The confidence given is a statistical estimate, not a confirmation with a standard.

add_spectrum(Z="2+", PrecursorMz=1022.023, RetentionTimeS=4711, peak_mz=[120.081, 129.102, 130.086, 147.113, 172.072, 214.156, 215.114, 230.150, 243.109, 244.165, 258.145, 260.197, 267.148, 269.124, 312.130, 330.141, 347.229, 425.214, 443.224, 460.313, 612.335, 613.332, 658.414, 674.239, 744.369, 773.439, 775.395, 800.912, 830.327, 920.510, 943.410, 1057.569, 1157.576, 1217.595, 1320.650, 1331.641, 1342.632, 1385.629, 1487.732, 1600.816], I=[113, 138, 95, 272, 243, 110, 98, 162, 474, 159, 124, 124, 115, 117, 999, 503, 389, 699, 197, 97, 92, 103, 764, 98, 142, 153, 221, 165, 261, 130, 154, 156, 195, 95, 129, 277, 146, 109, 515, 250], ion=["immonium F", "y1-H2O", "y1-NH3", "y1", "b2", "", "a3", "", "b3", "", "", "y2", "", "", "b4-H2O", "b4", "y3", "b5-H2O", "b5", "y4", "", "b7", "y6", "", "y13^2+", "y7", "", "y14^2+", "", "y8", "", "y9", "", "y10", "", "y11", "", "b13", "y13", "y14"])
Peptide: [Carbamyl]-AGASIIGVNC[Carbamidomethyl]HFDPTISLK
Match confidence: 99%
Calculated mass: 2042.0255 Da | Explained intensity: 78% | Backbone bonds with an ion: 16 of 18 | From protein: Betaine--homocysteine S-methyltransferase 1 (BHMT, Q93088) | Protein's organism: Homo sapiens

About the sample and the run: Taxon: Homo sapiens. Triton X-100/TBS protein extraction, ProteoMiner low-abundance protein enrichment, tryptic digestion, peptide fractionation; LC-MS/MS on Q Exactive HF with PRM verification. enzyme=trypsin. Peptides were fragmented with HCD.